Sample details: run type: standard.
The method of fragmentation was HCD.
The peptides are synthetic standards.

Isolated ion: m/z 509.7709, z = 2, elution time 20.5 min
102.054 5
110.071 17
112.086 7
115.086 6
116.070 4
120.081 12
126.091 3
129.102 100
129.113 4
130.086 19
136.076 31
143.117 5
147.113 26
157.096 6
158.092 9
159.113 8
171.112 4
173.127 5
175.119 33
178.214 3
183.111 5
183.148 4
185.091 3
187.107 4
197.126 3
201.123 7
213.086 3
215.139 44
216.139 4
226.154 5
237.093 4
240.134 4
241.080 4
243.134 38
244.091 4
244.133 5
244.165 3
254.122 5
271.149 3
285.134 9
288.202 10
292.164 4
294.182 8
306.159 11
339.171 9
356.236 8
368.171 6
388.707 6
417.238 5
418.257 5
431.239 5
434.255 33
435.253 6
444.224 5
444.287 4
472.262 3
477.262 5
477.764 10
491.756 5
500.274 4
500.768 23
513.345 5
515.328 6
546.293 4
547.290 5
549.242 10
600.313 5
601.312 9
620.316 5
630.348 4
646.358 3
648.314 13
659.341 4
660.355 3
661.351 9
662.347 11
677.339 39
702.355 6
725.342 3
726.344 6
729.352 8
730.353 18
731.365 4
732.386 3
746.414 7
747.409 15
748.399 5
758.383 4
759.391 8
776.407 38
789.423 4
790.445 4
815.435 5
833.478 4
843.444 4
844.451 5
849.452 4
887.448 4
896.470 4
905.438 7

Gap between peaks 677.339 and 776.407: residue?
A gap of 99.068 fits valine (V), residue mass 99.068.

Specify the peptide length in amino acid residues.
9 residues long.

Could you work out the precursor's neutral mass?
Evaluating 2 × (m/z − 1.00728) gives 1017.527 Da.

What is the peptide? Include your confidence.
{"LEVGADMRK": 0.99}

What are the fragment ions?
E immonium (102.054), R-17 immonium (112.086), y1-18 (129.102), R immonium (129.113), y1-17 (130.086), y1 (147.113), a2 (215.139), b2 (243.134), internal-GAD (244.091), y6^2 (339.171), y7^2 (388.707), y3 (434.255), y8-18^2 (444.224), precursor-18^2 (500.768), y5 (620.316), y6 (677.339), y7-17 (759.391), y7 (776.407), y8-18 (887.448), y8 (905.438)